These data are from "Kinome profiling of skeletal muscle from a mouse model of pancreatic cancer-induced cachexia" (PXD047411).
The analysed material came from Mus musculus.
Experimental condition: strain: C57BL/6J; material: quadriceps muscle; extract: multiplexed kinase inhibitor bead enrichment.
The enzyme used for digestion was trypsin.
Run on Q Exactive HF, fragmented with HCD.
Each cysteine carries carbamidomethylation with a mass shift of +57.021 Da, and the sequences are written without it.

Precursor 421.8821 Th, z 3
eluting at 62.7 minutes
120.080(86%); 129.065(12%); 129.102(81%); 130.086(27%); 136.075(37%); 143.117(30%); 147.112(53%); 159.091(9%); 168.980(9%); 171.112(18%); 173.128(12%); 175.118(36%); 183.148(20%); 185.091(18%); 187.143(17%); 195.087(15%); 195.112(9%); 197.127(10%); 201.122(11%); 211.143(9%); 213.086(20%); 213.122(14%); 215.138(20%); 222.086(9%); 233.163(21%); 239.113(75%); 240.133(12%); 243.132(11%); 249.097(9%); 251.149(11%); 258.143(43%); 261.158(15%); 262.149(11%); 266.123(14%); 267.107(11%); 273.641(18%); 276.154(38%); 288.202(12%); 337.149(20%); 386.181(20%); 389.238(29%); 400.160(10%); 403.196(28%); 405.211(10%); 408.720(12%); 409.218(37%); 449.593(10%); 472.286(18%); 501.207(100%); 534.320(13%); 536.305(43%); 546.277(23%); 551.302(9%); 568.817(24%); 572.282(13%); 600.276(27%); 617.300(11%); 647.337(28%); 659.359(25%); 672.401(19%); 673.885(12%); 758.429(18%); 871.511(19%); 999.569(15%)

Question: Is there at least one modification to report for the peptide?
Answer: The answer is no.

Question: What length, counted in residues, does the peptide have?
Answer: 10 amino acid residues.

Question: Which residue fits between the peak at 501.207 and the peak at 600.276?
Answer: The distance between the peaks is 99.069, which fits the residue mass of valine (V), 99.068.

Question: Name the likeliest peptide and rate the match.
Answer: THFDVQFLEK
Conf.: 99%

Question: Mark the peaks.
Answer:
b4 501.21
Imm-F 120.08
y1-H2O 129.10
b2 239.11
y1 147.11
y4 536.31
y2-H2O 258.14
y2 276.15
y3 389.24
y5-NH3 647.34
y1-NH3 130.09
b5 600.28
b3 386.18
a5 572.28
internal HFD 400.16

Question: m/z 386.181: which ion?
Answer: You are looking at b3 at m/z 386.181, which corresponds to the first 3 residues (THF), charge 1+.

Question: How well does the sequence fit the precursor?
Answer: Compared with the calculated m/z (421.8838), the error amounts to -4.0 ppm.